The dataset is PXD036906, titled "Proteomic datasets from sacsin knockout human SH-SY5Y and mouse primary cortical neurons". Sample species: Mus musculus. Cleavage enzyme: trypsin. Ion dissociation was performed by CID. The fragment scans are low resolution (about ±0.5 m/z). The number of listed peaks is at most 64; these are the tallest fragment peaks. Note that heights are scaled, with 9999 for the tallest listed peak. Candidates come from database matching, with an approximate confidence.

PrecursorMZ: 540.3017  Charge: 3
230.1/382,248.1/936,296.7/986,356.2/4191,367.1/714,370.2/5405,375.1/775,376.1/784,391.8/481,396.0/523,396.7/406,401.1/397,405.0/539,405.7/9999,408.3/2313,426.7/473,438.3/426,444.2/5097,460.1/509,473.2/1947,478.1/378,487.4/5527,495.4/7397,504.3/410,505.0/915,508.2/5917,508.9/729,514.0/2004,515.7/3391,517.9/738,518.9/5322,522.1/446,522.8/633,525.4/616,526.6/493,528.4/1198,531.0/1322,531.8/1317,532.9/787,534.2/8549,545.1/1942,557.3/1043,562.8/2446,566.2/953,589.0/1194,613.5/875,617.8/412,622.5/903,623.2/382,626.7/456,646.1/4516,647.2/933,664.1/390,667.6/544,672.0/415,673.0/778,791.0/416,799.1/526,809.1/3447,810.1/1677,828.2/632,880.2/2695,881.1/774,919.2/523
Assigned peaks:
| m/z | ion |
|---|---|
| 375.1 | y3 |
| 589.0 | y5 |
| 646.1 | y6 |
| 809.1 | y7 |
| 405.0 | y7^2 |
| 880.2 | y8 |
| 514.0 | y9^2 |
| 562.8 | y10^2 |
| 626.7 | y11^2 |
| 367.1 | b1 |
| 248.1 | b2^2 |
| 296.7 | b3^2 |
| 370.2 | b4^2 |
| 487.4 | b6^2 |
| 515.7 | b7^2 |
| 566.2 | b8^2 |
| 622.5 | b9^2 |
| 505.0 | y9-H2O^2 |
| 613.5 | b9-H2O^2 |
| 534.2 | p-H2O^3 |
| 647.2 | y6 isotope |
| 881.1 | y8 isotope |
Matches: {"(+229.16)-HQPFAYGTLTVR": "99%"}
Modified residues: a TMT 6/10/11-plex tag on the N-terminus
Error: +0.2 ppm
Explained intensity: 43%
Bonds covered: 9 of 11
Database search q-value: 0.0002
From protein: 4'-phosphopantetheine phosphatase (Pank4, Q80YV4)
Location: 493-504
Species: Mus musculus